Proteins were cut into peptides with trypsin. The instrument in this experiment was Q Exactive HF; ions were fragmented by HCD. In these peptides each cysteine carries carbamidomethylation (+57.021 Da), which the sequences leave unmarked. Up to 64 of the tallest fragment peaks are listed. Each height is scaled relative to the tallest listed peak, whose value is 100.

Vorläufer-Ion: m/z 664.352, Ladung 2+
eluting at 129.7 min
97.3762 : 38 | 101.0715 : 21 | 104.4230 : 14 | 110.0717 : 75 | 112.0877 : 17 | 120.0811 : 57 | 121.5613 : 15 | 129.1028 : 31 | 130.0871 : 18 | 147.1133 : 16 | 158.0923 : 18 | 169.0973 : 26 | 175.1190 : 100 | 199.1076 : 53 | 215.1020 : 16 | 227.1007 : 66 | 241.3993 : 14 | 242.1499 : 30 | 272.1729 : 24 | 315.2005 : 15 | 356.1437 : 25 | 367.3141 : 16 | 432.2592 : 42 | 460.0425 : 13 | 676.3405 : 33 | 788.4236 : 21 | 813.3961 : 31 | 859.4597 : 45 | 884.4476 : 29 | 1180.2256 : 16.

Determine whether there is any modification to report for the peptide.
No modifications to list.

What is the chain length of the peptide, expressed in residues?
Peptide length = 13 residues.

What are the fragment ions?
{"175.12": "y(1)", "432.26": "y(4)", "788.42": "y(8)", "859.46": "y(9)", "227.10": "b(2)", "356.14": "b(3)", "158.09": "y(1)-NH3", "199.11": "a(2)", "242.15": "LAG internal", "112.09": "imm(R-NH3)"}

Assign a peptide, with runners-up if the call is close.
PEELAGLADGSIR
Estimated confidence: secure, 99%

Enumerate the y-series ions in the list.
y1, y4, y8 and y9.

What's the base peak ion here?
Identity of m/z 175.1190: y(1) - the last residue (R), charge 1+.

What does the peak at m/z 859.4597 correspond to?
The peak at m/z 859.4597 is assigned to y(9), which represents the last 9 residues (AGLADGSIR), charge 1+.

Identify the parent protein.
DUF924 domain-containing protein (CHLRE_07g329650v5, A0A2K3DJU8), residues 200 to 212.